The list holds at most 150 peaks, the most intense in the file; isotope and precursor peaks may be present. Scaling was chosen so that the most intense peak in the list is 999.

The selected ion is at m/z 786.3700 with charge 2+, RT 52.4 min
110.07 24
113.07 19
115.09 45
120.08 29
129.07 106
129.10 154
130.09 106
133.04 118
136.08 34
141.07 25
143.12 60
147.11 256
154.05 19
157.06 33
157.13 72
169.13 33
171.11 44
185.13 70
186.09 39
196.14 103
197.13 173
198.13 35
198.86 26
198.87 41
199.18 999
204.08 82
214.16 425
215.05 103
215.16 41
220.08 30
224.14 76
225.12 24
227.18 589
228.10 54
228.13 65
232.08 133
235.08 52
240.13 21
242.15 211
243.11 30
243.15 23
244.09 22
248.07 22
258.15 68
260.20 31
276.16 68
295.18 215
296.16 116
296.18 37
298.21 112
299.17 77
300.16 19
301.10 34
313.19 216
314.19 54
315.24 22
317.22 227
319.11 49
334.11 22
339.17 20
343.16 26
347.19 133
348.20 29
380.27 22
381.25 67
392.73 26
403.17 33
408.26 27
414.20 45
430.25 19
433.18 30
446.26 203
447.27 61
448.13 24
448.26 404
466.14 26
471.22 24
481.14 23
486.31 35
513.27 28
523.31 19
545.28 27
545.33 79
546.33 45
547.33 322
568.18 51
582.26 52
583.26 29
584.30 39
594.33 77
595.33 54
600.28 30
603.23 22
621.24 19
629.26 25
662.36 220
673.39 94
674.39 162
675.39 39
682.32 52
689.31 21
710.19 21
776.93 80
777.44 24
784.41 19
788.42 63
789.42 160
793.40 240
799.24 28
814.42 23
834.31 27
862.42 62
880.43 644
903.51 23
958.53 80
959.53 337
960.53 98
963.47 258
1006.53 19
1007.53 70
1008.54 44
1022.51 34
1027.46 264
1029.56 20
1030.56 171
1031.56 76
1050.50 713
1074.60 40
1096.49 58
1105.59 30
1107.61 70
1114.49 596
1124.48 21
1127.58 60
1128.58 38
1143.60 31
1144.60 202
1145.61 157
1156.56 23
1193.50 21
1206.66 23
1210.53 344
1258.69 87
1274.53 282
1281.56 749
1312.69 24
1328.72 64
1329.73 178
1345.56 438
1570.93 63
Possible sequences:
1. LIAC(+57.02)SM(+15.99)SMDVMGIK (confidence 99%)
Mods: carbamidomethylation on C4 and oxidation on M6; Molecular formula: C64H114N16O21S4; Calculated mass: 1570.7227 Da; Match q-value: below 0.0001; Measured neutral mass: 1570.725 Da; Order not shown by the fragments: none
Fragment ions:
a2 199.18
y12-CH4SO 1281.56
y10-CH4SO 1050.50
y8 880.43
y10 1114.49
b2 227.18
y12 1345.56
y4 448.26
y11-CH4SO 1210.53
y5 547.33
y11 1274.53
y9 1027.46
y9-CH4SO 963.47
y1 147.11
y7 793.40
y3 317.22
y6 662.36
y1-H2O 129.10
internal AC(+57.02) 232.08
immonium C(cam) 133.04
b3 298.21
y1-NH3 130.09
internal AC(+57.02)-CO 204.08
internal IA-CO 157.13
internal IA 185.13
y8-H2O 862.42
internal GI-CO 143.12
y10-H2O 1096.49
internal SM(+15.99) 235.08
internal AC(+57.02)S 319.11
internal GI 171.11
internal AC(+57.02)S-H2O 301.10
internal DVMG 403.17
y2 260.20
internal SMDV 433.18
internal C(+57.02)S-CO 220.08
b5 545.28
internal AC(+57.02)SM(+15.99) 466.14
internal M(+15.99)SMD 481.14
internal C(+57.02)S 248.07
internal SMD 334.11
b10 1124.48
y4-H2O 430.25
Further peaks fit a co-eluting peptide: QIAINAGLDGAVVAEK (2+, m/z 784.94): b2 242.15, y2 276.16, b3 313.19, y3 347.19, y4 446.26, y5 545.33, y7 673.39, y8 788.42, y10 958.53, y11 1029.56, y12 1143.60

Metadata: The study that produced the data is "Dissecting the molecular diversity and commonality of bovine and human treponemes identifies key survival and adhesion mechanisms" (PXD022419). Recorded for this sample: organism: Treponema phagedenis; material: cell pellet. For digestion, trypsin was used. The instrument was Q Exactive.